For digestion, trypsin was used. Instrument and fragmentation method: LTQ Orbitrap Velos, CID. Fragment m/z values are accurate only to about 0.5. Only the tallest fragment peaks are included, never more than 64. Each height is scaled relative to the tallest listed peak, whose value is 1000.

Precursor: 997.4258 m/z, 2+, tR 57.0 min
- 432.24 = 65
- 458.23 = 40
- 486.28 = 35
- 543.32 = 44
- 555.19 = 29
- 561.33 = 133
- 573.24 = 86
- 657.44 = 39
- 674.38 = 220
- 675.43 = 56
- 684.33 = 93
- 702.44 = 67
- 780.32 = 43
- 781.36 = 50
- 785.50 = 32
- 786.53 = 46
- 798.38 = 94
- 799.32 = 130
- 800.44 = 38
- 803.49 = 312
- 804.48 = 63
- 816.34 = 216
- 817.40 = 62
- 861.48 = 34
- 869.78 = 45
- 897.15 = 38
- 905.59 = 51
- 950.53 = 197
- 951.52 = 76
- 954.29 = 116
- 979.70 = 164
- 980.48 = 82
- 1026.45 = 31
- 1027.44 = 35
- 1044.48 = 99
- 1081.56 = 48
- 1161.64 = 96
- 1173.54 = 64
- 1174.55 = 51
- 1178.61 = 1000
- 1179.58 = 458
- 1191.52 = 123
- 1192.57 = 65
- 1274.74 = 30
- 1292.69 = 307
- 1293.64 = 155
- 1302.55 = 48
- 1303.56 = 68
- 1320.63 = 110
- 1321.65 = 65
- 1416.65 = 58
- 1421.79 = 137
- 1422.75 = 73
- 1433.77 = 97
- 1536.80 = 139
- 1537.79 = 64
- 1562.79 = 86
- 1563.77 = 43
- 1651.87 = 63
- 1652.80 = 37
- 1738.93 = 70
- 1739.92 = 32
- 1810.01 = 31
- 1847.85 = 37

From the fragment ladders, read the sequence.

A precursor at m/z 997.4258 with charge 2+ means a neutral mass of 1992.837 Da.

Take water plus a proton (19.018) as the start and read the y series from the C-terminus:
y(n) 432.24: +413.22 = residues not identified by this step
y(n) 561.33: +129.09 = E
y(n) 674.38: +113.05 = L/I
y(n) 803.49: +129.11 = E
y(n) 950.53: +147.04 = F
y(n) 1081.56: +131.03 = M
y(n) 1178.61: +97.05 = P
y(n) 1292.69: +114.08 = N
y(n) 1421.79: +129.10 = E
y(n) 1536.80: +115.01 = D
y(n) 1651.87: +115.07 = D
y(n) 1738.93: +87.06 = S
MH+ exceeds the last y ion by 254.91, corresponding to maybe R + V; order not shown

With a proton (1.007) as the starting point, the b ladder from the N-terminus reads:
b(n) 458.23: +457.22 = residues not identified by this step
b(n) 573.24: +115.01 = D
b(n) 702.44: +129.20 = E
b(n) 816.34: +113.90 = N
b(n) 1044.48: +228.14 = maybe D + L/I, or E + V, or M + P, or N + N; order not shown
b(n) 1191.52: +147.04 = F
b(n) 1320.63: +129.11 = E
b(n) 1433.77: +113.14 = L/I
b(n) 1562.79: +129.02 = E
b(n) 1847.85: +285.06 = maybe E + R, or V + W; order not shown
The gap from the last b ion to the whole peptide (MH+, less water) is 127.98, which corresponds to K/Q

Reading, N- to C-terminus: (254.91 Da)SDDENPMFELE(285.06 Da)(K/Q) (unresolved stretches are given as masses). Leu and Ile weigh the same, so both are written L.

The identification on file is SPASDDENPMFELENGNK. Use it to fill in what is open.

Gap 254.91 -> SPA (255.122)
Gap 285.06 -> NGN (285.107)
The peptide's calculated mass is 1992.837 Da.

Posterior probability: 99%
Annotation:
| m/z | ion |
|---|---|
| 432.24 | y4 |
| 458.23 | b5 |
| 543.32 | y5-H2O |
| 555.19 | b6-H2O |
| 561.33 | y5 |
| 573.24 | b6 |
| 657.44 | y6-NH3 |
| 674.38 | y6 |
| 675.43 | y6 isotope |
| 684.33 | b7-H2O |
| 702.44 | b7 |
| 785.50 | y7-H2O |
| 786.53 | y7-NH3 |
| 798.38 | b8-H2O |
| 799.32 | b8-NH3 |
| 800.44 | b8-NH3 isotope |
| 803.49 | y7 |
| 804.48 | y7 isotope |
| 816.34 | b8 |
| 817.40 | b8 isotope |
| 905.59 | y16(2+) |
| 950.53 | y8 |
| 951.52 | y8 isotope |
| 954.29 | y17(2+) |
| 1026.45 | b10-H2O |
| 1027.44 | b10-NH3 |
| 1044.48 | b10 |
| 1081.56 | y9 |
| 1161.64 | y10-NH3 |
| 1173.54 | b11-H2O |
| 1178.61 | y10 |
| 1179.58 | y10 isotope |
| 1191.52 | b11 |
| 1192.57 | b11 isotope |
| 1274.74 | y11-H2O |
| 1292.69 | y11 |
| 1293.64 | y11 isotope |
| 1302.55 | b12-H2O |
| 1303.56 | b12-NH3 |
| 1320.63 | b12 |
| 1321.65 | b12 isotope |
| 1416.65 | b13-NH3 |
| 1421.79 | y12 |
| 1422.75 | y12 isotope |
| 1433.77 | b13 |
| 1536.80 | y13 |
| 1537.79 | y13 isotope |
| 1562.79 | b14 |
| 1563.77 | b14 isotope |
| 1651.87 | y14 |
| 1652.80 | y14 isotope |
| 1738.93 | y15 |
| 1739.92 | y15 isotope |
| 1847.85 | b17 |